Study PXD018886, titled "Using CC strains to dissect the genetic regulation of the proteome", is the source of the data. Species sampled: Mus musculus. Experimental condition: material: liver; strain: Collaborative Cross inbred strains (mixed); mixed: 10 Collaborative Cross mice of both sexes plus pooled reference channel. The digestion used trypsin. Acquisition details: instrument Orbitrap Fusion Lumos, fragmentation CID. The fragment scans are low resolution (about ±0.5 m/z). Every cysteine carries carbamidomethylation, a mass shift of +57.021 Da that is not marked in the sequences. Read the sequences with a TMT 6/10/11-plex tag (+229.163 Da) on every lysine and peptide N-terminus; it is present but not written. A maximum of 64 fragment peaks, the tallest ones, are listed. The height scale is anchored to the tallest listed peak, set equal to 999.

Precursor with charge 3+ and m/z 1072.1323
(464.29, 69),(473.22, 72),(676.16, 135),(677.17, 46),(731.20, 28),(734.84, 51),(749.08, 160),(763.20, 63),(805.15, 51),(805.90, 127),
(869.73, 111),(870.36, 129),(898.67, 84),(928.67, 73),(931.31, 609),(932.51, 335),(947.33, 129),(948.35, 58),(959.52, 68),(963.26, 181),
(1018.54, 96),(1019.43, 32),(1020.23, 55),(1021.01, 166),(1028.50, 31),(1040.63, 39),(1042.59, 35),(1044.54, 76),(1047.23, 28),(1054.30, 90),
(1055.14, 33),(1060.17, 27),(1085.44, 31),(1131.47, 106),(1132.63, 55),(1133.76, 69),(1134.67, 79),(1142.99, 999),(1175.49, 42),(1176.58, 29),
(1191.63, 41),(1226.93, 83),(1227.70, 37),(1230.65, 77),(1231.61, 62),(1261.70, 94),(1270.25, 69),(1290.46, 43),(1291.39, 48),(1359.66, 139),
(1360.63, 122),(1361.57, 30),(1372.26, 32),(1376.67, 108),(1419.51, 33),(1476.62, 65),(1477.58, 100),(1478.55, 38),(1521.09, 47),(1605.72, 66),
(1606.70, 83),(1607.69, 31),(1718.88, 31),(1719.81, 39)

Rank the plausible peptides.
1. AGDEETDAIVEHLEGEDEDPASPDCER (confidence 0.99)

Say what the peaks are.
464.29 is y3+, 676.16 is y5+, 763.20 is y6+, 931.31 is y8+, 1175.49 is y10+, 1290.46 is y11+, 1419.51 is y12+, 1476.62 is y13+, 1605.72 is y14+, 1042.59 is y18++, 1134.67 is y20++, 473.22 is b3+, 731.20 is b5+, 947.33 is b7+, 1018.54 is b8+, 1131.47 is b9+, 1230.65 is b10+, 1359.66 is b11+, 749.08 is b12++, 805.90 is b13++, 870.36 is b14++, 898.67 is b15++, 963.26 is b16++, 1142.99 is b19++, 1226.93 is b21++, 1270.25 is b22++, 1028.50 is y9-H2O+, 677.17 is y5+ isotope, 932.51 is y8+ isotope, 948.35 is b7+ isotope, 1019.43 is b8+ isotope, 1132.63 is b9+ isotope, 1176.58 is y10+ isotope, 1231.61 is b10+ isotope, 1360.63 is b11+ isotope

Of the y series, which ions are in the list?
y3, y5, y6, y8, y10, y11, y12, y13, y14, y18 and y20.

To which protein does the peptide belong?
Required for drug-induced death protein 1 (Q8BGN9), residues 27 to 53.